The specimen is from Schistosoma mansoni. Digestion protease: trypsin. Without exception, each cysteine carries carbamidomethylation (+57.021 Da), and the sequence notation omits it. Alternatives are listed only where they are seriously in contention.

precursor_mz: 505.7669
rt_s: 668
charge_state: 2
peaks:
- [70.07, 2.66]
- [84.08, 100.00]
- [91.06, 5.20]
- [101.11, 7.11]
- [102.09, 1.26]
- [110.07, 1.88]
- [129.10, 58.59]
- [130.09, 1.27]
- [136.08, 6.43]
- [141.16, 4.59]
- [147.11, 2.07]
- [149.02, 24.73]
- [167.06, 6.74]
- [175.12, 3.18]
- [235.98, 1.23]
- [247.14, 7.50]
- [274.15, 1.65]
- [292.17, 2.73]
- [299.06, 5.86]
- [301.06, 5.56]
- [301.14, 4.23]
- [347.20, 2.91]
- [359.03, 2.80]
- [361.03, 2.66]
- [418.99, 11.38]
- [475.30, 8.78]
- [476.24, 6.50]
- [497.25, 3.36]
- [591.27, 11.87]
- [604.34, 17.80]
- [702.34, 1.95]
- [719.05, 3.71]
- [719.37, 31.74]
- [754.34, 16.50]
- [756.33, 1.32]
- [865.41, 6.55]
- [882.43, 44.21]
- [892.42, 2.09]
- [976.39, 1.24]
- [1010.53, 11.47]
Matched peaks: imm K-NH3 = 84.08; y1-H2O = 129.10; y7 = 882.43; y6 = 719.37; y5 = 604.34; p = 1010.53; y4 = 475.30; a1 = 101.11; y7-NH3 = 865.41; imm Y = 136.08; p-NH3(2+) = 497.25; b2 = 292.17; y1 = 147.11; y6-NH3 = 702.34; b2-H2O = 274.15; y1-NH3 = 130.09
Top hit: KYDEATRK
ID confidence: 99%
Modifications: none | Molecular formula: C43H71N13O15 | Calculated mass: 1009.5193 Da | Bond coverage: 5 of 7 | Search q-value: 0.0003 | Order not shown by the fragments: A5-R7